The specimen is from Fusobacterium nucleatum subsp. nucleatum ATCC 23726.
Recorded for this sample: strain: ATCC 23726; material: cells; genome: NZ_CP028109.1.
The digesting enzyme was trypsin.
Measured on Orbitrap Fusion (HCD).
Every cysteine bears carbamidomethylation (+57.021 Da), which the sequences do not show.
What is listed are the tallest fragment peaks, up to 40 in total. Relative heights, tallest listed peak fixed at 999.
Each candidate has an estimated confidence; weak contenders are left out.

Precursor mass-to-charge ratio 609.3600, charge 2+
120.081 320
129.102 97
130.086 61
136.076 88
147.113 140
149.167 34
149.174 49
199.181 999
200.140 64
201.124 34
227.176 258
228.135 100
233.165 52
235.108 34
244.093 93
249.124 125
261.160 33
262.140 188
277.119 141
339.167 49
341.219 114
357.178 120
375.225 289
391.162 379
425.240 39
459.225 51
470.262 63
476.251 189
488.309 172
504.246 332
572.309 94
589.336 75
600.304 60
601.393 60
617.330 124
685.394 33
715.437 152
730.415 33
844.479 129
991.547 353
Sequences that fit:
1) LIFENLILDK: very strong, 99%
Calculated mass: 1216.7067 Da; Share of listed intensity explained: 89%; Bonds covered: 8 of 9; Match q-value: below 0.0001; Organism: Fusobacterium nucleatum; Residues whose order the peaks leave open: none
Peak assignments: 147.11 [y(1)], 262.14 [y(2)], 375.23 [y(3)], 488.31 [y(4)], 601.39 [y(5)], 715.44 [y(6)], 844.48 [y(7)], 991.55 [y(8)], 227.18 [b(2)], 617.33 [b(5)], 730.42 [b(6)], 129.10 [y(1)-H2O], 130.09 [y(1)-NH3], 600.30 [b(5)-NH3], 199.18 [a(2)], 589.34 [a(5)], 200.14 [int(NL-CO)], 228.14 [int(NL)], 233.17 [int(IF-CO)], 244.09 [int(EN)], 249.12 [int(FE-CO)], 261.16 [int(IF)], 277.12 [int(FE)], 339.17 [int(ENL-H2O)], 341.22 [int(NLI)], 357.18 [int(ENL)], 391.16 [int(FEN)], 470.26 [int(ENLI)], 504.25 [int(IFEN)], 120.08 [imm(F)]